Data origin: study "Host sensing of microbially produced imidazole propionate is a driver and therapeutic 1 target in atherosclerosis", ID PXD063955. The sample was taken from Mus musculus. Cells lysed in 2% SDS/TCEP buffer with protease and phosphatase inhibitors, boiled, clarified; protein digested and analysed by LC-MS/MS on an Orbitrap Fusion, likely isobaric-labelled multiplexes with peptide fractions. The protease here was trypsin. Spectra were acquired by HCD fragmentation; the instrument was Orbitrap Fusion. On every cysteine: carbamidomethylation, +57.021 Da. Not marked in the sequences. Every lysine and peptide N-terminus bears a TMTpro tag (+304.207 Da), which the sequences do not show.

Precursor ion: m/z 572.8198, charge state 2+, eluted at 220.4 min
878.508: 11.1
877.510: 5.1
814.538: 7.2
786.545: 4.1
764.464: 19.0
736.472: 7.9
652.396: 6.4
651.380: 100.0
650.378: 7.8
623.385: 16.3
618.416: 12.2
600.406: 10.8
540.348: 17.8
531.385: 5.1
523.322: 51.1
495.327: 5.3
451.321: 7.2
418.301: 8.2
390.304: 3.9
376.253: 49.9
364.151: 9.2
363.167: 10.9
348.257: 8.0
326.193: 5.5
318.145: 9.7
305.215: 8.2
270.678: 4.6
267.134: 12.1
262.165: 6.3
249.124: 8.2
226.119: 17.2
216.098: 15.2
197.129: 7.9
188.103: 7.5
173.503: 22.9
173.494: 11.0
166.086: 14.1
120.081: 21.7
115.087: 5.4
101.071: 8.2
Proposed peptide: AFQINTF (almost certain, 99%)
Formula: C48[13C]7H82N10[15N]2O14 | Calculated monoisotopic mass: 1143.6249 Da | Explained intensity: 67% | Protein's organism: Mus musculus | Precursor neutral mass: 1143.625 Da | Cleavage: one end was not made by the enzyme
Peaks accounted for: {"651.380": "b3", "523.322": "b2", "376.253": "b1", "120.081": "immonium F", "764.464": "b4", "623.385": "a3", "216.098": "int NT", "166.086": "y1", "267.134": "y2", "878.508": "b5", "363.167": "y3-H2O", "364.151": "y3-NH3", "101.071": "immonium Q", "249.124": "y2-H2O", "305.215": "tag ion", "348.257": "a1", "736.472": "a4", "188.103": "int NT-CO", "495.327": "a2"}